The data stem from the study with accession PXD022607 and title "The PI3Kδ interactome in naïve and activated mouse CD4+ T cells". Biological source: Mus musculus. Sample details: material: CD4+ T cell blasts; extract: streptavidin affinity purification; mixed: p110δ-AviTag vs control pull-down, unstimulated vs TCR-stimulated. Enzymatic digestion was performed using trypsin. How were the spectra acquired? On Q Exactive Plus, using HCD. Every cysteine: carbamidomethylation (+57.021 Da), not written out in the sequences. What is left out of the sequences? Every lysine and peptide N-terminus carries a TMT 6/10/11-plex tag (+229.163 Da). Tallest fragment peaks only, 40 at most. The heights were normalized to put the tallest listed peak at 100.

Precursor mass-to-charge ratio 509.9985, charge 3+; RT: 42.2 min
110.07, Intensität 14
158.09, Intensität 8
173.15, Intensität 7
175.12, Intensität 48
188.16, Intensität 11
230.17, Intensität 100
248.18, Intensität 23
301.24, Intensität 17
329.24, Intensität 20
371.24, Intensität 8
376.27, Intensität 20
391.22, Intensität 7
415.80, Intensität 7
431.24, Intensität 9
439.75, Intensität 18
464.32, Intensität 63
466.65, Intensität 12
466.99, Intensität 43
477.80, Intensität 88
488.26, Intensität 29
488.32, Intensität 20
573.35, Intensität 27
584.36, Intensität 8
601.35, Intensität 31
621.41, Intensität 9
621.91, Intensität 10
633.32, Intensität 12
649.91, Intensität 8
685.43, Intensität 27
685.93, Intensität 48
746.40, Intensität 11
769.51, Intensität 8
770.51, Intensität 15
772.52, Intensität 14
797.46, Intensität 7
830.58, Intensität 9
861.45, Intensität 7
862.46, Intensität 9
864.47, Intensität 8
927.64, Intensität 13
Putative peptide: GGSGLPPKK 99%
PTMs: only the fixed ones
Calculated mass: 1526.9753 Da
Precursor error: -1.1 ppm
Taxon: Mus musculus
Observed mass: 1526.974 Da
Order taken from the database: G2-S3, P7-K8
Explained peaks: 376.27 [y1] | 830.58 [y3] | 415.80 [y3^2] | 927.64 [y4] | 464.32 [y4^2] | 621.41 [y8^2] | 431.24 [b3] | 488.26 [b4] | 601.35 [b5] | 573.35 [a5] | 230.17 [whole tag] | 621.91 [y8^2 M+1]